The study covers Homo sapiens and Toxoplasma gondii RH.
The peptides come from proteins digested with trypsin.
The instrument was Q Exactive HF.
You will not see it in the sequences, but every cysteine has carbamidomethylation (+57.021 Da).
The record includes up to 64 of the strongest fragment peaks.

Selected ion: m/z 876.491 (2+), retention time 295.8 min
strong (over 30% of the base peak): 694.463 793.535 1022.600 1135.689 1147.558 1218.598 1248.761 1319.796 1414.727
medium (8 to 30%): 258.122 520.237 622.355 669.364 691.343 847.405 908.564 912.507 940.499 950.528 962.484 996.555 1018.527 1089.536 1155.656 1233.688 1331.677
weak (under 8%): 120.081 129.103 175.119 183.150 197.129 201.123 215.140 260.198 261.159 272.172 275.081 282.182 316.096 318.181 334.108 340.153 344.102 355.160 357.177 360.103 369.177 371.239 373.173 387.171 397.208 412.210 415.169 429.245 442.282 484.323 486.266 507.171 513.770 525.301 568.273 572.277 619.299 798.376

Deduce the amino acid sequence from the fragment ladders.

The neutral mass of the precursor (m/z 876.491, 2+) is 1750.967 Da.

y ions: C-terminus first, starting mass water plus a proton (19.018):
y1 175.119: +156.101 = R
y2 272.172: +97.053 = P
y3 371.239: +99.067 = V
y4 484.323: +113.084 = L/I
y6 694.463: +210.140 = a mass that would fit L/I + P
y7 793.535: +99.072 = V
y8 908.564: +115.029 = D
y9 1022.600: +114.036 = N
y10 1135.689: +113.089 = L/I
y11 1248.761: +113.072 = L/I
y12 1319.796: +71.035 = A
Difference between MH+ and the last y ion: 432.18 = residues not identified by this step

That gives [432.18]ALLNDV[210.140]LVPR; these steps do not settle the rest. I and L are not distinguished.

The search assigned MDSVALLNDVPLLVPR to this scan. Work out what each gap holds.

432.18 Da is MDSV, whose residues add up to 432.168.
210.140 Da is PL, whose residues add up to 210.137.
The peptide's calculated mass is 1750.965 Da.

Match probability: 0.99
Peak labels: 175.119 -> y(1); 197.129 -> int VP; 272.172 -> y(2); 316.096 -> b(3)-H2O; 334.108 -> b(3); 371.239 -> y(3); 373.173 -> int DSVA; 415.169 -> b(4)-H2O; 484.323 -> y(4); 694.463 -> y(6); 793.535 -> y(7); 908.564 -> y(8); 1022.600 -> y(9); 1135.689 -> y(10); 1248.761 -> y(11); 1319.796 -> y(12)